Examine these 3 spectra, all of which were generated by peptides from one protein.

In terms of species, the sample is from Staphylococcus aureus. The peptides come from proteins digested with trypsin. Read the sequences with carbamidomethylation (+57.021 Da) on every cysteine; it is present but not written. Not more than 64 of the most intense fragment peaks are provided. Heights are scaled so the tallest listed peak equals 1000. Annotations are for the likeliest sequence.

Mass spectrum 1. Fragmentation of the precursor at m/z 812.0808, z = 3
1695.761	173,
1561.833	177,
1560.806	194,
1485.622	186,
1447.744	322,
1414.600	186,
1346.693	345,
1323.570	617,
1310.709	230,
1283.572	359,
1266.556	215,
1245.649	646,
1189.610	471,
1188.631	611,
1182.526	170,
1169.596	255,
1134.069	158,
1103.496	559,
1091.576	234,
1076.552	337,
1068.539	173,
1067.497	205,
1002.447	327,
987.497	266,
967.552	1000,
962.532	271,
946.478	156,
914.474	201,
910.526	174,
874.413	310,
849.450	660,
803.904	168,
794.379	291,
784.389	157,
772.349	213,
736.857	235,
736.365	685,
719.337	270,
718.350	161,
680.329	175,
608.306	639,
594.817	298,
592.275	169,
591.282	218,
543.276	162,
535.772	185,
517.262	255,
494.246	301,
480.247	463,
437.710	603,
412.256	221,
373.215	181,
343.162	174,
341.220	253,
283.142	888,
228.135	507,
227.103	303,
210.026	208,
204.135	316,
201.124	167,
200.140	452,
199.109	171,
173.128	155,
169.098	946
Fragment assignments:
y2	204.135
y4	480.247
y6	736.365
y7	849.450
y8	962.532
y9	1091.576
y10	1188.631
y10^2	594.817
y11	1245.649
y12	1346.693
y13	1447.744
y19^2	1076.552
b2	169.098
b3	283.142
b6	608.306
b8	874.413
b8^2	437.710
b9	987.497
b9^2	494.246
b14^2	736.857
y6-H2O	718.350
y6-NH3	719.337
b6-NH3	591.282
b10-H2O^2	535.772
b15-H2O^2	784.389
internal PE-CO	199.109
internal PE	227.103
internal PEVHE	592.275
Assignment: PANPEVHELTTGPELLQQFEGK
Assignment confidence: 99%

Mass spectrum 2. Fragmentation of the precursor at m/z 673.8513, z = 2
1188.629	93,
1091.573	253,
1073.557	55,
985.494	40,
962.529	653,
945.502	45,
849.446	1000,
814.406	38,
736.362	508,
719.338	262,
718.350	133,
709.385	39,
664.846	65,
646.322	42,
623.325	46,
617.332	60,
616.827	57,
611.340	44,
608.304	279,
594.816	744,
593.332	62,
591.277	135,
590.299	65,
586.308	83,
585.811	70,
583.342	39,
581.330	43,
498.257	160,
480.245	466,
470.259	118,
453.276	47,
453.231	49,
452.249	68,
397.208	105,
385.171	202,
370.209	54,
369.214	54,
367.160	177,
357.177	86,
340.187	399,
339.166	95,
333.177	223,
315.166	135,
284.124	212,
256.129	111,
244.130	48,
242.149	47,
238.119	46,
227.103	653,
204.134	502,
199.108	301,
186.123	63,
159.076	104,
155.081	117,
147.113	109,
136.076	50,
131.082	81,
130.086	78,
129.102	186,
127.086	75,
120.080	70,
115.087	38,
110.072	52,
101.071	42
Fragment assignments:
y1	147.113
y2	204.134
y3	333.177
y4	480.245
y5	608.304
y6	736.362
y7	849.446
y8	962.529
y9	1091.573
y10	1188.629
y10^2	594.816
y11^2	623.325
b2	159.076
b3	256.129
b4	385.171
b5	498.257
b6	611.340
y1-H2O	129.102
y1-NH3	130.086
y2-H2O	186.123
y3-H2O	315.166
y5-H2O	590.299
y5-NH3	591.277
y6-H2O	718.350
y6-NH3	719.338
y8-NH3	945.502
y9-H2O	1073.557
y10-H2O^2	585.811
y10-NH3^2	586.308
b3-H2O	238.119
b4-H2O	367.160
b6-H2O	593.332
a2	131.082
a4	357.177
a5	470.259
a6	583.342
p-H2O^2	664.846
internal GP-CO	127.086
internal GP	155.081
internal PE-CO	199.108
internal PE	227.103
internal LQ	242.149
internal GPE	284.124
internal PEL	340.187
internal LQQ	370.209
internal GPEL	397.208
internal PELLQ	581.330
internal PELLQQ	709.385
Imm-Q	101.071
Imm-F	120.080
Assignment: TGPELLQQFEGK
Assignment confidence: 99%

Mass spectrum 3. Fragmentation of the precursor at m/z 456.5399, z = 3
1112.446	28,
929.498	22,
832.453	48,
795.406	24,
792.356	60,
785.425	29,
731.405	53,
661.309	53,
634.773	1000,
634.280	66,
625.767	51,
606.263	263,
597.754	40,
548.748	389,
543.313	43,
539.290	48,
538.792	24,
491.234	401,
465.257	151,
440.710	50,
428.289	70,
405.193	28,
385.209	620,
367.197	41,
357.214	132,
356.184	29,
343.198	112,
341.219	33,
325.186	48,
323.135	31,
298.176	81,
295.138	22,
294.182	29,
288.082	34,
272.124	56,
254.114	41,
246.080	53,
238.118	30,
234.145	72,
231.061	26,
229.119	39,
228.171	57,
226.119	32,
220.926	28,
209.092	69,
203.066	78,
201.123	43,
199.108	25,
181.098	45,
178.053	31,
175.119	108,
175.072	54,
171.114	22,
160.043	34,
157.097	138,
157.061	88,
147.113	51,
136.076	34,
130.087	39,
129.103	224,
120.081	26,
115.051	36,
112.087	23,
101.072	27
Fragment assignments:
y1	175.119
y6^2	405.193
y7^2	440.710
y8^2	491.234
y9^2	548.748
y10^2	606.263
y11^2	634.773
b2	157.097
b3	272.124
y5-NH3	661.309
y6-NH3	792.356
y10-NH3^2	597.754
y11-H2O^2	625.767
b3-H2O	254.114
a2	129.103
internal N[Deamidated]D-CO	203.066
internal N[Deamidated]D	231.061
internal GN[Deamidated]D	288.082
Imm-R-NH3	112.087
Assignment: VGN[Deamidated]DTAMEMSRR
Assignment confidence: 99%

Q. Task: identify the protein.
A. Cysteine synthase (cysK, P63870).

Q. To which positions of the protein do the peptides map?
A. PANPEVHELTTGPELLQQFEGK (149-170), TGPELLQQFEGK (159-170), VGNDTAMEMSRR (245-256).

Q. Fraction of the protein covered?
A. The protein has 310 residues and they cover 34 of them (11%).